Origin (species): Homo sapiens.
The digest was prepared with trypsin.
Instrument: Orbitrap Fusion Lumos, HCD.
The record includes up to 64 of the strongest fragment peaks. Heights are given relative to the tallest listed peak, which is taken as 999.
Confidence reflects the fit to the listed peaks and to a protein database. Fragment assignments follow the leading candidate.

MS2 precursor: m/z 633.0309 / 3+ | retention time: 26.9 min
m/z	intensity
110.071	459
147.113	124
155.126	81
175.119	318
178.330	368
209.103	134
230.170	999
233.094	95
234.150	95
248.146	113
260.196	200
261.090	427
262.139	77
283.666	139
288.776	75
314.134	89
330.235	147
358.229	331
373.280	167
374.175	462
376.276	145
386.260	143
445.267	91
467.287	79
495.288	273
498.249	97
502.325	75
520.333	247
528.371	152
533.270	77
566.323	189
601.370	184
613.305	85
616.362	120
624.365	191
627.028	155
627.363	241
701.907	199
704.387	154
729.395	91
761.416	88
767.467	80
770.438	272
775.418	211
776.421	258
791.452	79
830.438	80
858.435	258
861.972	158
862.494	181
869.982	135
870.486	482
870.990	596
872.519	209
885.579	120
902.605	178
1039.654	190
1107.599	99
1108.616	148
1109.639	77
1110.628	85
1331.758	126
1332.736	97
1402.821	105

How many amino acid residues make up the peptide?
It has 12 residues.

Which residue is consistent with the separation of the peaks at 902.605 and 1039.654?
The gap equals 137.049 and corresponds to histidine (H), which has a residue mass of 137.059.

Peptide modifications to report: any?
Yes. To be listed: a TMT 6/10/11-plex tag on the N-terminus and a TMT 6/10/11-plex tag on K10.

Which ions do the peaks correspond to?
175.119: y1 | 902.605: y6 | 1039.654: y7 | 520.333: y7(2+) | 1331.758: y9 | 1402.821: y10 | 701.907: y10(2+) | 770.438: y11(2+) | 358.229: b1 | 495.288: b2 | 248.146: b2(2+) | 566.323: b3 | 283.666: b3(2+) | 729.395: b4 | 858.435: b5 | 498.249: b6(2+) | 861.972: b11(2+) | 885.579: y6-NH3 | 761.416: y11-H2O(2+) | 330.235: a1 | 467.287: a2 | 830.438: a5 | 627.028: precursor-H2O(3+) | 627.363: precursor-NH3(3+) | 528.371: internal-LGK[TMT6plex] | 110.071: imm H | 230.170: cleaved tag

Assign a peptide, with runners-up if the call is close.
- [TMT6plex]-QHAYEHSLGK[TMT6plex]LR (0.99)

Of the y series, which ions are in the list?
y1, y6, y7, y9, y10 and y11.